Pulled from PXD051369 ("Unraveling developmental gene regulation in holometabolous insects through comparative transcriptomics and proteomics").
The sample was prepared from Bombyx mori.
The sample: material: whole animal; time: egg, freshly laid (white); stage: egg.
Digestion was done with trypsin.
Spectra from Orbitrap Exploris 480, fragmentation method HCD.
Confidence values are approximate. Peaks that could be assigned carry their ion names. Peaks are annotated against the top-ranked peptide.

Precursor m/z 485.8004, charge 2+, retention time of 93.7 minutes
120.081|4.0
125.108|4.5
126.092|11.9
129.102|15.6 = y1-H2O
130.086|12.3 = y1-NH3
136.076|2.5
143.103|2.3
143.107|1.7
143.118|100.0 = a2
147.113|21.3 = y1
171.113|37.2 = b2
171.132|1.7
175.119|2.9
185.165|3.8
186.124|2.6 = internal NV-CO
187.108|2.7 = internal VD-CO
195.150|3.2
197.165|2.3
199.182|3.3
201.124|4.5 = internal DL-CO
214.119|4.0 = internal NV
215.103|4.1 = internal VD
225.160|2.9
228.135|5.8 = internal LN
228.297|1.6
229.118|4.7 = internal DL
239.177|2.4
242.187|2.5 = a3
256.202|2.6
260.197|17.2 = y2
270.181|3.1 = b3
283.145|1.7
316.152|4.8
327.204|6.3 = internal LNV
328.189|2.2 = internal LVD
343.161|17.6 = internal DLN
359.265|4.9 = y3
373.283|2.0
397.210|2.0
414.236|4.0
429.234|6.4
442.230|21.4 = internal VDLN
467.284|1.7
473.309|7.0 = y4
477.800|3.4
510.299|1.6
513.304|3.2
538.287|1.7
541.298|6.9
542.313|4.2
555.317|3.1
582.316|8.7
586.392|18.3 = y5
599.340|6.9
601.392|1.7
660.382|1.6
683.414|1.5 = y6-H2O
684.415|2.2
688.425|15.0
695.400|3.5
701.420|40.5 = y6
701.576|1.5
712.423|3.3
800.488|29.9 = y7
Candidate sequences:
* GLVDLNVLK: confident
Modified residues: none; Formula: C44H79N11O13; Mass error: +0.4 ppm; From protein: 27 kDa glycoprotein (Q8T113); Residues: 56-64; Protein's organism: Bombyx mori; Precursor neutral mass: 969.586 Da; Residues the ladder does not order: G1-L2